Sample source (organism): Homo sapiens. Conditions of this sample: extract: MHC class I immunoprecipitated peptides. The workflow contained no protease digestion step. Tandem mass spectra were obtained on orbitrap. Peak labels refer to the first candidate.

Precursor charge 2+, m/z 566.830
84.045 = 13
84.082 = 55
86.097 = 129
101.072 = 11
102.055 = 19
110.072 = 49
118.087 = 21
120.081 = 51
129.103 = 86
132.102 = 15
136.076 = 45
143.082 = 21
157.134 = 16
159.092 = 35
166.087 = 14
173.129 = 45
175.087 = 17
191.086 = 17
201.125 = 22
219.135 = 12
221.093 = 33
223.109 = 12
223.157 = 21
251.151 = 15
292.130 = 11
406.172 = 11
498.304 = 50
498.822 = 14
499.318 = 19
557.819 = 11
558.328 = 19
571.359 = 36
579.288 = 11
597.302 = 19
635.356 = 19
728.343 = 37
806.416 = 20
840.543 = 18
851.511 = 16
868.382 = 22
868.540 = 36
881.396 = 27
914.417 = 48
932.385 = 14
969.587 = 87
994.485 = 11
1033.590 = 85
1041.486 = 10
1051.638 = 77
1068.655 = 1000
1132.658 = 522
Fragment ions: 86.10 -> immonium L/I | 118.09 -> y1 | 201.13 -> y2-CH4SO | 498.30 -> b4 | 557.82 -> prec-H2O^2 | 571.36 -> y5-CH4SO | 635.36 -> y5 | 840.54 -> a7 | 851.51 -> b7-NH3 | 868.54 -> b7 | 1132.66 -> prec
What it could be: {"RLIDTLRM[+15.9949]V": "highly likely, 90%"}
Monoisotopic mass: 1131.6434 Da
Share of listed intensity explained: 29%
Cleavages seen: 3 of 8
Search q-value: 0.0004
Protein: 26S proteasome non-ATPase regulatory subunit 12 (PSMD12, O00232)
Location: 123-131
Residues whose order the peaks leave open: R1-D4, T5-R7